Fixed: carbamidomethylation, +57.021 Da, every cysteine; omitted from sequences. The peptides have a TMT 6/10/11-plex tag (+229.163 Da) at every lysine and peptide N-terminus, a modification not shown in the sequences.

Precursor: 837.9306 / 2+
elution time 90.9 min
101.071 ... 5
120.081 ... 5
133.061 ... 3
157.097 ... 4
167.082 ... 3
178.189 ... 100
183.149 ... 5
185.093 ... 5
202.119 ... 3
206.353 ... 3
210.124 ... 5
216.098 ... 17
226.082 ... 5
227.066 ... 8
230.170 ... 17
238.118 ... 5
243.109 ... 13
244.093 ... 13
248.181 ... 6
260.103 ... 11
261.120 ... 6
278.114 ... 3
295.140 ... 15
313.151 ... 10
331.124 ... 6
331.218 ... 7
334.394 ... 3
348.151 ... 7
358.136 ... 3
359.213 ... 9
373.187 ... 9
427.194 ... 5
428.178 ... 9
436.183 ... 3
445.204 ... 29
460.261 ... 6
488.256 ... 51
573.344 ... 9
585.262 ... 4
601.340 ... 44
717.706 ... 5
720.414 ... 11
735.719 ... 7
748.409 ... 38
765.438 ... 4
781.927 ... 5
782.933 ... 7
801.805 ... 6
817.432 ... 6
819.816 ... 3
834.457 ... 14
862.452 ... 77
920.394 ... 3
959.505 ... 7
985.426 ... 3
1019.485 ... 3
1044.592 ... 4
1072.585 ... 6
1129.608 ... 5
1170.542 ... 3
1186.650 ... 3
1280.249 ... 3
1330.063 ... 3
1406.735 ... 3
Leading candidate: EEIFNPLGTPSQN - very strong, 99%
Modified residues: only the fixed ones | Formula: C71[13C]4H116N17[15N]O25 | Calculated mass: 1673.8464 Da | Precursor error: +0.2 ppm | Share of listed intensity explained: 66% | Cleavages seen: 12 of 12 | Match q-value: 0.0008 | Source protein: Interferon-induced GTP-binding protein Mx2 (MX2, P20592) | Residues: 594-606 | Protein's organism: Homo sapiens | Observed mass: 1673.847 Da | Specificity: one end was not made by the enzyme
Ions assigned: y1 (133.061) | y2 (261.120) | y3 (348.151) | y4 (445.204) | b1 (359.213) | b2 (488.256) | b3 (601.340) | b4 (748.409) | b5 (862.452) | b6 (959.505) | b7 (1072.585) | b8 (1129.608) | y2-H2O (243.109) | y2-NH3 (244.093) | y3-NH3 (331.124) | y4-H2O (427.194) | y4-NH3 (428.178) | y6-H2O (585.262) | a1 (331.218) | a2 (460.261) | a3 (573.344) | a4 (720.414) | a5 (834.457) | a7 (1044.592) | PS-CO internal (157.097) | PS-H2O internal (167.082) | PS internal (185.093) | SQ internal (216.098) | PSQ-H2O internal (295.140) | PSQ internal (313.151) | immonium Q (101.071) | immonium F (120.081) | whole tag (230.170)

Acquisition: Source species: Homo sapiens. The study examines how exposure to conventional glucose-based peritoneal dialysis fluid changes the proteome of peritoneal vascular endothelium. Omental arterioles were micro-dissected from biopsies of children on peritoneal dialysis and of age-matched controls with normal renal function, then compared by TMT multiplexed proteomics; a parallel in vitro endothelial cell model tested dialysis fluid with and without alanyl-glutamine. Micro-dissected arteriolar rings lysed in urea/thiourea/CHAPS buffer, FASP tryptic digestion, TMT 10-plex labelling, pooled, high-pH reverse-phase offline fractionation, low-pH nano-LC-MS/MS with data-dependent top-15 HCD on Orbitrap. Proteolysis: trypsin. Spectra were acquired by HCD fragmentation; the instrument was Q Exactive.